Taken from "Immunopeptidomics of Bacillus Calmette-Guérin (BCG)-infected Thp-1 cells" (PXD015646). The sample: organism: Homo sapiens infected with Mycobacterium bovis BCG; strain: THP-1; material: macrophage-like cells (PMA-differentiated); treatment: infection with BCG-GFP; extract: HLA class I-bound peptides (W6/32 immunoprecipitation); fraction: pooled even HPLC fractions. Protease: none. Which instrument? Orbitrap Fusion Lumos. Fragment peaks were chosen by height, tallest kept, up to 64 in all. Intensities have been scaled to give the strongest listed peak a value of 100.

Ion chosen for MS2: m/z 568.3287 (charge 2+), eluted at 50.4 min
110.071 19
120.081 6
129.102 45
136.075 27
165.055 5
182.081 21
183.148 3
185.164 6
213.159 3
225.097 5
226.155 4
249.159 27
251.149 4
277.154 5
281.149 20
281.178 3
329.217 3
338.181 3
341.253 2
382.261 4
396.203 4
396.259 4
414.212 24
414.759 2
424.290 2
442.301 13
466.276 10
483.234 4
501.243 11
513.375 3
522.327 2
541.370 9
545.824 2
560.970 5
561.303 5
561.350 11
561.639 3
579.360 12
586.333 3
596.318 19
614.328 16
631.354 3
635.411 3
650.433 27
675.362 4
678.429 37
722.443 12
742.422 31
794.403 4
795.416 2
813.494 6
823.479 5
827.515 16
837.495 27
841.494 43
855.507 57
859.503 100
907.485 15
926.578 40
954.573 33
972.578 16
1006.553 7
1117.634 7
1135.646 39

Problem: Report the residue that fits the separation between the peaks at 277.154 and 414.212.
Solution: Between the peaks lies a gap of 137.058, matching histidine (H), for which the residue mass is 137.059.

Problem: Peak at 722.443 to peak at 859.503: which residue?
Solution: Subtraction gives 137.060, which matches the residue mass of histidine (H) (137.059).

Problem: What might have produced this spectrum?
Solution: YLHSIKIVY (confidence 0.99)

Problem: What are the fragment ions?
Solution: 182.081 is y1 | 281.149 is y2 | 522.327 is y4 | 635.411 is y5 | 722.443 is y6 | 859.503 is y7 | 972.578 is y8 | 277.154 is b2 | 414.212 is b3 | 501.243 is b4 | 614.328 is b5 | 742.422 is b6 | 855.507 is b7 | 954.573 is b8 | 841.494 is y7-H2O | 396.203 is b3-H2O | 483.234 is b4-H2O | 596.318 is b5-H2O | 837.495 is b7-H2O | 249.159 is a2 | 586.333 is a5 | 827.515 is a7 | 926.578 is a8 | 1135.646 is precursor | 185.164 is internal-IV-CO | 213.159 is internal-IV | 225.097 is internal-HS | 251.149 is internal-LH | 329.217 is internal-SIK | 338.181 is internal-LHS | 442.301 is internal-SIKI | 466.276 is internal-HSIK | 110.071 is imm H | 136.075 is imm Y
Apparently also in the isolation window: KVIDEIYRV/2 at m/z 567.83, with 341.253 is b3 | 794.403 is y6 | 907.485 is y7 | 1006.553 is y8